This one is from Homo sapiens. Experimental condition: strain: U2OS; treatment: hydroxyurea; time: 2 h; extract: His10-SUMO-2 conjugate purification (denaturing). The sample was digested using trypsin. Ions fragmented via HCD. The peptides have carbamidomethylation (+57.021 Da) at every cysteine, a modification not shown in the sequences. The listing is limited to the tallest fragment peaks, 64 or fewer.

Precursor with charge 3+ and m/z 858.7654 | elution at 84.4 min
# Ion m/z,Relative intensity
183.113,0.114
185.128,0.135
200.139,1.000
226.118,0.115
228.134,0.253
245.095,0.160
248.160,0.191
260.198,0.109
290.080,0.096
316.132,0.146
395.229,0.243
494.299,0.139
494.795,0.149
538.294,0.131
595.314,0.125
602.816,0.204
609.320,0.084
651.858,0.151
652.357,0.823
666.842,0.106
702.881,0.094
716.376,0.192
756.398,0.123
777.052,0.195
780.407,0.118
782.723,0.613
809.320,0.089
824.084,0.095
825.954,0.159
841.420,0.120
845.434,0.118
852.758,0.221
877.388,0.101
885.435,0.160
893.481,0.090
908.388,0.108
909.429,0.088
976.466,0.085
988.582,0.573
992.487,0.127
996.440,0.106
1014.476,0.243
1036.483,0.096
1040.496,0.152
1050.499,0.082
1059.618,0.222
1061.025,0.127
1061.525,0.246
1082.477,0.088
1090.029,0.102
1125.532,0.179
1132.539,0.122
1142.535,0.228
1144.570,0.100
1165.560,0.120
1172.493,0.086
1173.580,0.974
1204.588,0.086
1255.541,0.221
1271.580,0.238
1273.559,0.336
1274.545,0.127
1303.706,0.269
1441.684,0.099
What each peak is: 248.16 (y2), 395.23 (y3), 494.30 (y4), 609.32 (y5), 756.40 (y6), 885.44 (y7), 1014.48 (y8), 1142.54 (y9), 1271.58 (y10), 1441.68 (y12), 992.49 (y17 2+), 1061.03 (y18 2+), 1173.58 (y20 2+), 782.72 (y20 3+), 228.13 (b2), 893.48 (b7), 595.31 (b11 2+), 651.86 (b12 2+), 716.38 (b13 2+), 780.41 (b14 2+), 1040.50 (b18 2+), 1090.03 (b19 2+), 200.14 (a2), 852.76 (p-NH3 3+), 226.12 (internal PQ), 652.36 (b12 2+ 13C), 1061.53 (y18 2+ 13C)
Likeliest peptide: NLPQHRFPAAGLEQEEFDVFTK with an M+1 precursor, probability 0.90
Elemental formula: C117H173N31O35
Calculated mass: 2572.2710 Da
Bond coverage: 15 of 21
Source protein: BMP-2-inducible protein kinase (BMP2K, Q9NSY1)
Protein positions: 879-900
Taxon: Homo sapiens
Residues the ladder does not order: N1-L2, P3-Q4, R6-F7, P8-A10, T21-K22